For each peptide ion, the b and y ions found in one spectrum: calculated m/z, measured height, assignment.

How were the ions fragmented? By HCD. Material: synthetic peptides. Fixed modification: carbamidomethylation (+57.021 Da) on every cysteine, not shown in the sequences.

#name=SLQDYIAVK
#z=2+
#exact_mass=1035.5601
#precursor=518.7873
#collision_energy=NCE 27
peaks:
147.113 30% [y_1] | 201.123 39% [b_2] | 246.181 5% [y_2] | 317.218 16% [y_3] | 329.182 5% [b_3] | 418.729 22% [y_7(2+)] | 430.302 7% [y_4] | 475.271 4% [y_8(2+)] |
593.366 9% [y_5] | 708.393 40% [y_6] | 836.451 100% [y_7]
END

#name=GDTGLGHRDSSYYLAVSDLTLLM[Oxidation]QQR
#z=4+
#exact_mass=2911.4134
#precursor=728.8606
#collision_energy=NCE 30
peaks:
175.119 9% [y_1] | 289.639 3% [y_4(2+)] | 303.178 7% [y_2] | 346.181 10% [y_5(2+)] | 402.723 7% [y_6(2+)] | 431.236 17% [y_3] | 444.209 1% [b_5] | 453.247 4% [y_7(2+)] |
531.915 2% [b_15(3+)] | 578.271 48% [y_4] | 623.776 12% [b_12(2+)] | 691.356 62% [y_5] | 703.668 7% [b_20(3+)] | 705.308 42% [b_13(2+)] | 761.850 55% [b_14(2+)] | 797.368 100% [b_15(2+)] |
804.440 31% [y_6] | 846.902 33% [b_16(2+)] | 861.439 1% [y_22(3+)] | 890.418 12% [b_17(2+)] | 905.487 25% [y_7] | 947.932 48% [b_18(2+)] | 1004.474 10% [b_19(2+)] | 1018.571 2% [y_8] |
1054.998 6% [b_20(2+)] | 1111.540 3% [b_21(2+)] | 1133.598 1% [y_9] | 1220.630 3% [y_10] | 1246.545 4% [b_12] | 1409.608 3% [b_13] | 1522.692 3% [b_14] | 1593.729 1% [b_15]
END

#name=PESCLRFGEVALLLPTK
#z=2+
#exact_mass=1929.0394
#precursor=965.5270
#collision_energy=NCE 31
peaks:
147.113 14% [y_1] | 227.103 5% [b_2] | 248.160 16% [y_2] | 314.135 2% [b_3] | 345.213 100% [y_3] | 458.297 18% [y_4] | 474.165 1% [b_4] | 538.745 10% [b_9(2+)] |
571.381 3% [y_5] | 587.249 1% [b_5] | 588.279 18% [b_10(2+)] | 623.798 54% [b_11(2+)] | 680.340 28% [b_12(2+)] | 684.465 2% [y_6] | 736.882 7% [b_13(2+)] | 743.350 5% [b_6] |
793.424 1% [b_14(2+)] | 852.479 4% [y_15(2+)] | 890.419 1% [b_7] | 1076.483 7% [b_9] | 1175.551 3% [b_10] | 1246.589 11% [b_11] | 1359.673 12% [b_12] | 1472.757 16% [b_13] |
1585.841 31% [b_14]
END

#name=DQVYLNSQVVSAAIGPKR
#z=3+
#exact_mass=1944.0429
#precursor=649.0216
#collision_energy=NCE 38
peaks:
175.119 23% [y_1] | 244.093 100% [b_2] | 321.208 2% [y_6(2+)] | 343.161 20% [b_3] | 400.267 5% [y_3] | 449.777 3% [y_9(2+)] | 457.288 22% [y_4] | 506.225 3% [b_4] |
570.372 12% [y_5] | 606.857 2% [y_12(2+)] | 641.409 13% [y_6] | 663.878 3% [y_13(2+)] | 712.446 12% [y_7] | 733.352 1% [b_6] | 799.478 44% [y_8] | 801.952 2% [y_15(2+)] |
898.547 54% [y_9] | 997.615 24% [y_10] | 1125.674 6% [y_11] | 1212.706 8% [y_12] | 1326.749 6% [y_13] | 1439.833 2% [y_14]
END

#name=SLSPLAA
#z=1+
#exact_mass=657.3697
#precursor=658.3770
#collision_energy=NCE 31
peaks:
161.092 4% [y_2] | 201.123 15% [b_2] | 274.176 7% [y_3] | 288.155 13% [b_3] | 371.229 100% [y_4] | 385.208 8% [b_4] | 458.261 19% [y_5] | 498.292 10% [b_5] |
569.329 12% [b_6]
END

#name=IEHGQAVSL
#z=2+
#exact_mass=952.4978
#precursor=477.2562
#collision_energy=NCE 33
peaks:
110.071 8% [imm(H)] | 132.102 55% [y_1] | 219.134 100% [y_2] | 243.134 2% [b_2] | 283.140 2% [b_5(2+)] | 318.202 1% [y_3] | 318.659 2% [b_6(2+)] | 356.193 1% [y_7(2+)] |
380.193 17% [b_3] | 411.709 3% [b_8(2+)] | 437.214 8% [b_4] | 565.273 32% [b_5] | 636.310 93% [b_6] | 735.378 31% [b_7] | 822.410 7% [b_8]
END

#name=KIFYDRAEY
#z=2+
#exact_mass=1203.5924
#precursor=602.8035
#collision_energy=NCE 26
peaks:
182.081 3% [y_1] | 242.186 11% [b_2] | 389.255 4% [b_3] | 482.214 2% [y_7(2+)] | 512.267 13% [b_8(2+)] | 538.262 5% [y_4] | 653.289 6% [y_5] | 667.345 2% [b_5] |
816.352 19% [y_6] | 963.421 100% [y_7] | 1023.526 2% [b_8] | 1076.505 38% [y_8]
END

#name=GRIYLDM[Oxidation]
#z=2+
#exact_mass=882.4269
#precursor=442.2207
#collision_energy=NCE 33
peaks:
166.053 66% [y_1] | 214.130 20% [b_2] | 281.080 36% [y_2] | 327.214 12% [b_3] | 394.164 3% [y_3] | 490.277 65% [b_4] | 603.361 51% [b_5] | 718.388 100% [b_6]
END